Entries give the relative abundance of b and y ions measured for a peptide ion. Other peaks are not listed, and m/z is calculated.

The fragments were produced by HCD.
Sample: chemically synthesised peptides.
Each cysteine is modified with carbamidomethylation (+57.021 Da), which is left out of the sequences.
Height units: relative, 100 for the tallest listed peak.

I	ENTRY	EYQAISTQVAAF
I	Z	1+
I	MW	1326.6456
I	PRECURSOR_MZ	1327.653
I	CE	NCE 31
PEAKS
421.172/51 "b3"
492.209/100 "b4"
605.293/42 "b5"
692.325/12 "b6"
793.373/10 "b7"
1020.500/13 "b9"
END

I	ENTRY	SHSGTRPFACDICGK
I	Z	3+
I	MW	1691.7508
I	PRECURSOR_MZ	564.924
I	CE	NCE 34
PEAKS
147.113/16 "y1"
204.134/35 "y2"
225.098/100 "b2"
312.130/8 "b3"
364.165/35 "y3"
471.233/1 "b9 2+"
477.249/15 "y4"
592.276/4 "y5"
608.762/19 "b11 2+"
665.304/2 "b12 2+"
691.321/32 "y12 2+"
734.837/93 "y13 2+"
752.307/5 "y6"
823.344/6 "y7"
1067.465/9 "y9"
1216.516/4 "b11"
END

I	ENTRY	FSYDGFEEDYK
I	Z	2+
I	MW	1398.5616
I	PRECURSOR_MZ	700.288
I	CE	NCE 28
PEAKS
147.113/10 "y1"
235.108/65 "b2"
310.176/32 "y2"
398.171/2 "b3"
425.203/13 "y3"
513.198/13 "b4"
554.246/17 "y4"
570.219/2 "b5"
583.238/13 "y9 2+"
626.754/2 "y10 2+"
683.288/30 "y5"
717.288/1 "b6"
830.357/19 "y6"
887.378/91 "y7"
1002.405/100 "y8"
1090.400/3 "b9"
1165.468/96 "y9"
1252.500/56 "y10"
END

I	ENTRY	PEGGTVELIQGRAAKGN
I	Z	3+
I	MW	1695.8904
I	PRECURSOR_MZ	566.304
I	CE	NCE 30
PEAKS
133.061/54 "y1"
190.082/8 "y2"
227.103/55 "b2"
284.124/11 "b3"
318.177/10 "y3"
341.146/5 "b4"
401.220/4 "y8 2+"
457.762/8 "y9 2+"
460.251/3 "y5"
514.304/9 "y10 2+"
541.262/4 "b6"
578.825/20 "y11 2+"
628.359/14 "y12 2+"
670.304/9 "b7"
673.374/24 "y7"
678.883/11 "y13 2+"
690.367/6 "b14 2+"
707.394/10 "y14 2+"
735.905/100 "y15 2+"
754.415/8 "b15 2+"
782.926/13 "b16 2+"
800.426/49 "y16 2+"
801.433/44 "y8"
914.517/17 "y9"
1027.601/7 "y10"
1156.643/14 "y11"
END

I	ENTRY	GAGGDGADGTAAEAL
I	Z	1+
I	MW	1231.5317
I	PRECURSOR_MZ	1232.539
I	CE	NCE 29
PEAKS
129.066/4 "b2"
132.102/4 "y1"
243.109/7 "b4"
332.182/7 "y3"
358.136/56 "b5"
403.219/9 "y4"
415.157/9 "b6"
474.256/9 "y5"
486.194/47 "b7"
575.304/9 "y6"
601.221/98 "b8"
632.325/18 "y7"
658.243/29 "b9"
747.352/24 "y8"
759.290/76 "b10"
818.389/9 "y9"
830.328/87 "b11"
875.411/15 "y10"
901.365/93 "b12"
1030.407/100 "b13"
1101.444/75 "b14"
1104.480/27 "y13"
END

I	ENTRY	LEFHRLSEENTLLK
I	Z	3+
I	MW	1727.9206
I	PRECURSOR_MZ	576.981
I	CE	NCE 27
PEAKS
147.113/9 "y1"
243.134/26 "b2"
260.197/6 "y2"
398.727/2 "b6 2+"
442.243/2 "b7 2+"
601.841/9 "y10 2+"
628.307/4 "b10 2+"
670.370/26 "y11 2+"
678.831/17 "b11 2+"
735.373/11 "b12 2+"
743.904/100 "y12 2+"
791.915/4 "b13 2+"
808.426/36 "y13 2+"
933.489/2 "y8"
END

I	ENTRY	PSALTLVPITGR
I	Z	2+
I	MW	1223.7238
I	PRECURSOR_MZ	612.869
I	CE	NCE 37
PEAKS
175.119/8 "y1"
185.092/22 "b2"
232.140/3 "y2"
256.129/64 "b3"
333.188/5 "y3"
369.213/14 "b4"
446.272/1 "y4"
470.261/7 "b5"
543.325/100 "y5"
583.345/5 "b6"
642.393/45 "y6"
755.477/49 "y7"
856.525/87 "y8"
969.609/28 "y9"
1040.646/27 "y10"
1127.678/31 "y11"
END

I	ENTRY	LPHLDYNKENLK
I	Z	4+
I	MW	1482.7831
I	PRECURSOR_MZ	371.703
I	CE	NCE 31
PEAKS
147.113/100 "y1"
260.197/36 "y2"
316.192/13 "y5 2+"
348.203/27 "b3"
373.214/12 "y6 2+"
374.240/41 "y3"
425.223/74 "y10 3+"
454.745/48 "y7 2+"
457.574/50 "y11 3+"
503.282/86 "y4"
512.259/33 "y8 2+"
555.783/8 "b9 2+"
568.801/61 "y9 2+"
576.314/6 "b5"
631.377/58 "y5"
637.330/94 "y10 2+"
745.420/30 "y6"
908.484/19 "y7"
1023.511/42 "y8"
1136.595/9 "y9"
END

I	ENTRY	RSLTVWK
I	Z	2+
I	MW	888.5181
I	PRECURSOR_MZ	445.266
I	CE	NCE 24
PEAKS
147.113/46 "y1"
333.192/40 "y2"
357.224/2 "b3"
372.214/4 "b6 2+"
432.261/3 "y3"
458.272/10 "b4"
557.341/100 "b5"
733.424/3 "y6"
743.420/79 "b6"
END

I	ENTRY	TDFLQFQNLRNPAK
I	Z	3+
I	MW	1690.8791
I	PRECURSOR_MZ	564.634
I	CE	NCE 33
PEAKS
147.113/29 "y1"
217.082/100 "b2"
218.150/4 "y2"
315.203/26 "y3"
349.719/1 "y6 2+"
364.150/44 "b3"
406.741/4 "y7 2+"
429.246/10 "y4"
470.770/9 "y8 2+"
477.234/4 "b4"
544.304/67 "y9 2+"
585.347/18 "y5"
605.293/2 "b5"
608.333/97 "y10 2+"
664.875/85 "y11 2+"
698.431/9 "y6"
738.410/77 "y12 2+"
773.394/8 "b13 2+"
795.923/24 "y13 2+"
812.474/23 "y7"
940.532/22 "y8"
1087.601/30 "y9"
1215.659/9 "y10"
END

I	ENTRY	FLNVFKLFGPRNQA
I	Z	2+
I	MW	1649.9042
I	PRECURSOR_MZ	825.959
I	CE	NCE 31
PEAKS
261.160/39 "b2"
375.203/99 "b3"
474.271/33 "b4"
585.310/25 "y5"
589.327/8 "y10 2+"
642.332/69 "y6"
695.883/27 "y12 2+"
717.406/10 "b12 2+"
752.425/11 "y13 2+"
789.400/80 "y7"
862.519/18 "b7"
902.484/100 "y8"
1030.579/70 "y9"
1177.648/99 "y10"
1276.716/17 "y11"
1390.759/19 "y12"
END

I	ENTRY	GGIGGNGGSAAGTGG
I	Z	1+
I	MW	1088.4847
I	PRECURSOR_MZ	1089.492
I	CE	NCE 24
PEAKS
433.204/12 "y6"
520.236/17 "y7"
570.263/7 "b8"
577.258/18 "y8"
634.279/48 "y9"
657.295/24 "b9"
728.332/48 "b10"
748.322/16 "y10"
799.369/100 "b11"
805.344/21 "y11"
856.391/41 "b12"
862.365/74 "y12"
957.438/83 "b13"
975.449/23 "y13"
1014.460/39 "b14"
END

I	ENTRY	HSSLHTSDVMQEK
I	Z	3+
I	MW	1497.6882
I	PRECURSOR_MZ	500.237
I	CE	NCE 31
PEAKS
147.113/45 "y1"
225.098/23 "b2"
276.155/28 "y2"
281.640/94 "b5 2+"
312.130/17 "b3"
332.164/40 "b6 2+"
375.680/9 "b7 2+"
404.214/21 "y3"
425.214/100 "b4"
433.194/100 "b8 2+"
482.728/70 "b9 2+"
535.254/49 "y4"
537.748/21 "y9 2+"
548.248/17 "b10 2+"
562.273/34 "b5"
612.277/11 "b11 2+"
634.323/47 "y5"
637.806/6 "y11 2+"
676.799/4 "b12 2+"
681.322/32 "y12 2+"
749.350/47 "y6"
750.353/15 "b7"
836.382/83 "y7"
865.380/15 "b8"
937.430/62 "y8"
964.448/13 "b9"
1074.488/4 "y9"
1095.489/13 "b10"
END

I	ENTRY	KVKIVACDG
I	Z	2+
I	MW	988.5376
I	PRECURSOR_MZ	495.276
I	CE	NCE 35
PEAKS
191.066/90 "y2"
228.171/33 "b2"
320.231/15 "b6 2+"
351.097/100 "y3"
356.266/20 "b3"
400.247/23 "b7 2+"
422.134/35 "y4"
457.760/78 "b8 2+"
469.350/18 "b4"
521.202/12 "y5"
568.418/58 "b5"
634.286/10 "y6"
639.455/68 "b6"
762.381/60 "y7"
799.486/47 "b7"
861.450/38 "y8"
END